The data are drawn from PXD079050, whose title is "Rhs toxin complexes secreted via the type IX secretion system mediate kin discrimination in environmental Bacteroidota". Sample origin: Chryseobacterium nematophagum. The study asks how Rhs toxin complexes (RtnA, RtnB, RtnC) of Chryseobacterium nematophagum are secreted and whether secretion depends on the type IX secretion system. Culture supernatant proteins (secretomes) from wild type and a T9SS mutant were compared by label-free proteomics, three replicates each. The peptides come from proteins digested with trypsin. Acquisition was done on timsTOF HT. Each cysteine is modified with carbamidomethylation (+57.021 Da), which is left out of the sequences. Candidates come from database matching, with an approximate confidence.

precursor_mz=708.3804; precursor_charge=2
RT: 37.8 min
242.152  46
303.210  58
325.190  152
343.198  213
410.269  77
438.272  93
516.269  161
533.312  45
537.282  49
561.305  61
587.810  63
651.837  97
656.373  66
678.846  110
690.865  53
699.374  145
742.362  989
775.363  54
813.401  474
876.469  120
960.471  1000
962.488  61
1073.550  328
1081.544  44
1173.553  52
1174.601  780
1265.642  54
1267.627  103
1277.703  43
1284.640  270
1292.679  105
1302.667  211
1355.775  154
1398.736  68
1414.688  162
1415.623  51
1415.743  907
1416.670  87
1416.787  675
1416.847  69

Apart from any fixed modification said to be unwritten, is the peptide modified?
None to report.

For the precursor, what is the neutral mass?
1414.746 Da, calculated as (m/z − 1.00728) × 2.

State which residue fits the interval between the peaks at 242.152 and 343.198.
The spacing comes out at 101.046. That corresponds to threonine (T), residue mass 101.048.

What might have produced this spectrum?
IQTIFAPEHGFR, 99%

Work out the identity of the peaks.
b2: 242.152
b3-H2O: 325.190
b3: 343.198
b4-H2O: 438.272
y4: 516.269
y9++: 537.282
y10++: 587.810
y11++: 651.837
b6-H2O: 656.373
prec-H2O++: 699.374
y6: 742.362
y7: 813.401
y8: 960.471
y9: 1073.550
y10: 1174.601
y11-H2O: 1284.640
y11: 1302.667
prec: 1415.743

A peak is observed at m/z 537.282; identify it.
The ion y9++ accounts for m/z 537.282: the last 9 residues (IFAPEHGFR), charge 2+.

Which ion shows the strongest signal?
The ion y8 accounts for m/z 960.471: the last 8 residues (FAPEHGFR), charge 1+.

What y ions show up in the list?
y4, y6, y7, y8, y9, y10 and y11.